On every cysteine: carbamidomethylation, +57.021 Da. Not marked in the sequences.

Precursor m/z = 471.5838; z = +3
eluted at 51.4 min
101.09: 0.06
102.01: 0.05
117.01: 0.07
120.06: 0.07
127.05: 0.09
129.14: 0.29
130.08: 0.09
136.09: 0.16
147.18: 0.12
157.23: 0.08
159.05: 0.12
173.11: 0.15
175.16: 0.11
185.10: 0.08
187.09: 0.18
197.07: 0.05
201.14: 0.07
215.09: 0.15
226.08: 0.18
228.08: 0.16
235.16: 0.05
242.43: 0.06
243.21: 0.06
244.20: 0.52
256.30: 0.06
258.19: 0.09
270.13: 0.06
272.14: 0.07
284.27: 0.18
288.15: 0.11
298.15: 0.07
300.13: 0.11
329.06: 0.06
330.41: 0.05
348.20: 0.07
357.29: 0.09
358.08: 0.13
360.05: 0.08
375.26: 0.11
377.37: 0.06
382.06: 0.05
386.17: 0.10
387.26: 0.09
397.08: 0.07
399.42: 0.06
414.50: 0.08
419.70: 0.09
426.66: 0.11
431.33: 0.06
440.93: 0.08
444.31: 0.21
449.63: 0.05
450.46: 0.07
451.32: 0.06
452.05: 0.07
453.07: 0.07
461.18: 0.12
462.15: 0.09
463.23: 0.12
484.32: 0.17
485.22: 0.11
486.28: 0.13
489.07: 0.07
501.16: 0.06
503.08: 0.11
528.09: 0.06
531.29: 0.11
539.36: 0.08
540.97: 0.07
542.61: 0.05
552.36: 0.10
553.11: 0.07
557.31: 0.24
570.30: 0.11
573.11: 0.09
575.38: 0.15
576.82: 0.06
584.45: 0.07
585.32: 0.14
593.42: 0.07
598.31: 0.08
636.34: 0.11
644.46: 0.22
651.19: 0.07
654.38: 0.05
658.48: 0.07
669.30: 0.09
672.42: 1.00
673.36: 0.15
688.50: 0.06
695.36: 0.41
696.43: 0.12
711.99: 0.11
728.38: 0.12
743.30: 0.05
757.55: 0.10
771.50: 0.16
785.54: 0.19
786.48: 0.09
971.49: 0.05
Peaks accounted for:
129.14	y1-H2O+
136.09	immonium Y
147.18	y1+
228.08	b2+
244.20	y2+
348.20	y6++
360.05	b6++
386.17	y3-H2O+
461.18	y4+
486.28	y8++
585.32	b10++
593.42	y10++
598.31	y5+
695.36	y6+
696.43	y6+ 13C
971.49	y8+
Best match: VQLTYLPHGCPK (confident)
Formula: C64H101N17O17S
Calculated mass: 1411.7282 Da
Mass error: +1.0 ppm
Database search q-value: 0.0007
From protein: Inositol hexakisphosphate and diphosphoinositol-pentakisphosphate kinase 2 (PPIP5K2, O43314)
Precursor neutral mass: 1411.730 Da

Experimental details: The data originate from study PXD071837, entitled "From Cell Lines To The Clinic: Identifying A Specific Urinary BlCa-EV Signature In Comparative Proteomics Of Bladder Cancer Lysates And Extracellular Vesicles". The sample originates from Homo sapiens. Proteolysis was carried out with trypsin. Instrument: Orbitrap Eclipse; fragmentation: HCD. MS2 resolution: low (0.5 m/z tolerance).